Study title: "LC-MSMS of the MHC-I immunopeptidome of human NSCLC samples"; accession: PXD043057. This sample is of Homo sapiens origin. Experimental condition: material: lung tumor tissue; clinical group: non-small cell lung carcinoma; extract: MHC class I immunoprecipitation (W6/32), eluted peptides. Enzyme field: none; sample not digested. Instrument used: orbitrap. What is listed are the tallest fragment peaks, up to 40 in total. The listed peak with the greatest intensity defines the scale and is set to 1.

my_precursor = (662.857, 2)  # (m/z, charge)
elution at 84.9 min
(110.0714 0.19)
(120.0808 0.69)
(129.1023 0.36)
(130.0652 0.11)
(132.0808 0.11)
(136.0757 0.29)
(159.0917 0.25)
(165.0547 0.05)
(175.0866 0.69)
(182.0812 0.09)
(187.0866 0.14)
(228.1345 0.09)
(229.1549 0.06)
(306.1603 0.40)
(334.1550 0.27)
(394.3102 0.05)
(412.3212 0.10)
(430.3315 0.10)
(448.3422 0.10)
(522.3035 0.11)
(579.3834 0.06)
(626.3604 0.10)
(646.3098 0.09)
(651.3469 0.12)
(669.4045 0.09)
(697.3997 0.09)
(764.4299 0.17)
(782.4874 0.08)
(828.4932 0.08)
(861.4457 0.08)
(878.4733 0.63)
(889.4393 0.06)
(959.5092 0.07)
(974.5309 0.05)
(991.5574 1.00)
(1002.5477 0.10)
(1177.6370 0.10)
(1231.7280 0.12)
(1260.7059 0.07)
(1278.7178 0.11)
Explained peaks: {"120.0808": "imm F", "136.0757": "imm Y", "159.0917": "imm W", "182.0812": "y1", "228.1345": "LN internal", "306.1603": "a2", "334.1550": "b2", "522.3035": "y4", "651.3469": "y5", "764.4299": "y6", "861.4457": "y7-NH3", "878.4733": "y7", "959.5092": "b7", "974.5309": "y8-NH3", "991.5574": "y8", "1177.6370": "y9"}
Suggested sequence: FWLNLERALY
Assignment confidence: confident
Modifications: none | Molecular formula: C65H93N15O15 | Monoisotopic mass: 1323.6976 Da | Explained intensity: 59% | Bonds covered: 8 of 9 | Organism: Homo sapiens | Observed mass: 1323.699 Da